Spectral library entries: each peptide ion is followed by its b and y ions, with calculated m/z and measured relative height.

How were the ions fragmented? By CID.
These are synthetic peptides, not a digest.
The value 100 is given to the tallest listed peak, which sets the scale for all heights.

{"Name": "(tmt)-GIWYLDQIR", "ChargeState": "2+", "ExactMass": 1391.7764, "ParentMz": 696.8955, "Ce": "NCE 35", "peaks": [[287.192, 14, "b1+"], [288.203, 3, "y2+"], [400.276, 21, "b2+"], [416.262, 73, "y3+"], [497.261, 2, "y7++"], [531.289, 6, "y4+"], [586.355, 23, "b3+"], [644.373, 7, "y5+"], [749.418, 33, "b4+"], [807.436, 15, "y6+"], [862.502, 20, "b5+"], [977.529, 100, "b6+"], [993.515, 29, "y7+"], [1105.588, 20, "b7+"], [1106.599, 17, "y8+"], [1218.672, 9, "b8+"]]}

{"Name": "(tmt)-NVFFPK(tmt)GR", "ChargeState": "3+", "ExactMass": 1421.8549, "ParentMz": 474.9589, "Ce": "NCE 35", "peaks": [[175.119, 13, "y1+"], [232.140, 4, "y2+"], [344.213, 70, "b1+"], [443.282, 99, "b2+"], [490.798, 35, "y6++"], [540.332, 33, "y7++"], [589.398, 11, "y3+"], [590.350, 100, "b3+"], [596.368, 44, "b6++"], [624.879, 75, "b7++"], [686.451, 21, "y4+"], [737.418, 38, "b4+"], [833.519, 6, "y5+"], [834.471, 3, "b5+"], [980.588, 5, "y6+"], [1079.656, 1, "y7+"]]}

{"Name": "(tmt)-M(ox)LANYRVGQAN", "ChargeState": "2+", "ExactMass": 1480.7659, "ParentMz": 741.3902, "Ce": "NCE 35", "peaks": [[322.677, 1, "y6++"], [377.206, 16, "b1+"], [389.178, 1, "y4+"], [461.230, 2, "y8++"], [488.246, 11, "y5+"], [490.290, 13, "b2+"], [497.771, 12, "b6++"], [547.305, 11, "b7++"], [553.291, 3, "y10++"], [561.327, 13, "b3+"], [575.816, 5, "b8++"], [639.845, 31, "b9++"], [644.347, 19, "y6+"], [675.370, 100, "b4+"], [807.411, 13, "y7+"], [838.433, 12, "b5+"], [921.454, 19, "y8+"], [992.491, 19, "y9+"], [994.534, 4, "b6+"], [1093.603, 3, "b7+"], [1105.575, 23, "y10+"], [1150.624, 2, "b8+"]]}

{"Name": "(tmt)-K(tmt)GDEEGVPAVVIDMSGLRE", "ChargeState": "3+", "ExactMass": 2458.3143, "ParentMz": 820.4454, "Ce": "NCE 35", "peaks": [[380.242, 34, "b3++"], [444.763, 7, "b4++"], [474.267, 2, "y4+"], [509.284, 20, "b5++"], [537.795, 60, "b6++"], [561.299, 7, "y5+"], [587.428, 100, "b1+"], [595.316, 4, "y11++"], [635.856, 9, "b8++"], [644.450, 11, "b2+"], [671.374, 26, "b9++"], [692.340, 36, "y6+"], [693.376, 13, "y13++"], [720.909, 37, "b10++"], [721.887, 6, "y14++"], [759.477, 6, "b3+"], [770.443, 42, "b11++"], [786.409, 3, "y15++"], [807.367, 16, "y7+"], [826.985, 1, "b12++"], [884.498, 37, "b13++"], [888.519, 1, "b4+"], [920.451, 35, "y8+"], [936.954, 1, "y18++"], [950.018, 2, "b14++"], [993.535, 3, "b15++"], [1017.562, 4, "b5+"], [1019.519, 33, "y9+"], [1022.045, 5, "b16++"], [1074.583, 12, "b6+"], [1078.587, 2, "b17++"], [1118.587, 15, "y10+"], [1156.638, 2, "b18++"], [1173.652, 47, "b7+"], [1189.625, 6, "y11+"], [1286.677, 65, "y12+"], [1341.741, 1, "b9+"], [1385.746, 1, "y13+"], [1440.810, 1, "b10+"], [1442.767, 3, "y14+"], [1571.810, 1, "y15+"], [1700.852, 4, "y16+"]]}

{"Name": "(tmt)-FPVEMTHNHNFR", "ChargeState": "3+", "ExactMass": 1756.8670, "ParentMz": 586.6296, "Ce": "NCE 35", "peaks": [[175.119, 4, "y1+"], [322.187, 8, "y2+"], [344.170, 8, "y5++"], [377.239, 33, "b1+"], [412.699, 38, "y6++"], [436.230, 23, "y3+"], [463.223, 20, "y7++"], [474.291, 29, "b2+"], [528.743, 35, "y8++"], [536.278, 18, "b7++"], [573.360, 72, "b3+"], [593.300, 13, "b8++"], [642.799, 16, "y10++"], [661.829, 10, "b9++"], [687.332, 85, "y5+"], [691.325, 30, "y11++"], [702.402, 100, "b4+"], [718.851, 51, "b10++"], [792.385, 19, "b11++"], [824.391, 34, "y6+"], [833.443, 32, "b5+"], [925.439, 10, "y7+"], [934.491, 37, "b6+"], [1056.479, 3, "y8+"], [1071.549, 3, "b7+"], [1185.522, 3, "y9+"]]}

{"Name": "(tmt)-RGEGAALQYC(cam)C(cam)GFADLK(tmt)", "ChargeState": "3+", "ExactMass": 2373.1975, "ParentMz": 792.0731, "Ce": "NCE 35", "peaks": [[286.671, 2, "b3++"], [302.697, 2, "y3++"], [315.182, 2, "b4++"], [350.701, 2, "b5++"], [376.276, 34, "y1+"], [386.271, 5, "b1+"], [442.761, 7, "b7++"], [443.293, 4, "b2+"], [489.360, 57, "y2+"], [506.790, 44, "b8++"], [520.276, 2, "y7++"], [572.335, 7, "b3+"], [588.322, 15, "b9++"], [600.291, 4, "y8++"], [604.387, 37, "y3+"], [629.357, 4, "b4+"], [668.337, 21, "b10++"], [675.424, 44, "y4+"], [681.823, 3, "y9++"], [700.394, 13, "b5+"], [745.852, 11, "y10++"], [748.353, 25, "b11++"], [771.431, 100, "b6+"], [776.864, 34, "b12++"], [822.492, 24, "y5+"], [837.913, 3, "y12++"], [850.398, 27, "b13++"], [873.431, 4, "y13++"], [879.514, 24, "y6+"], [884.515, 19, "b7+"], [885.916, 29, "b14++"], [901.942, 2, "y14++"], [943.430, 91, "b15++"], [966.463, 4, "y15++"], [994.974, 1, "y16++"], [999.972, 15, "b16++"], [1012.574, 13, "b8+"], [1039.544, 21, "y7+"], [1175.637, 7, "b9+"], [1199.575, 14, "y8+"], [1335.668, 3, "b10+"], [1362.638, 9, "y9+"], [1802.877, 1, "y14+"]]}

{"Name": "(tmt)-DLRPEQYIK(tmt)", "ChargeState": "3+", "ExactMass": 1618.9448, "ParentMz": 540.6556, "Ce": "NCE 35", "peaks": [[307.695, 6, "b3++"], [345.197, 33, "b1+"], [356.221, 2, "b4++"], [376.276, 14, "y1+"], [420.742, 16, "b5++"], [458.281, 2, "b2+"], [484.772, 5, "b6++"], [489.360, 13, "y2+"], [503.792, 3, "y6++"], [566.303, 4, "b7++"], [614.382, 2, "b3+"], [622.845, 6, "b8++"], [638.385, 100, "y8++"], [652.423, 11, "y3+"], [780.482, 7, "y4+"], [1006.577, 5, "y6+"]]}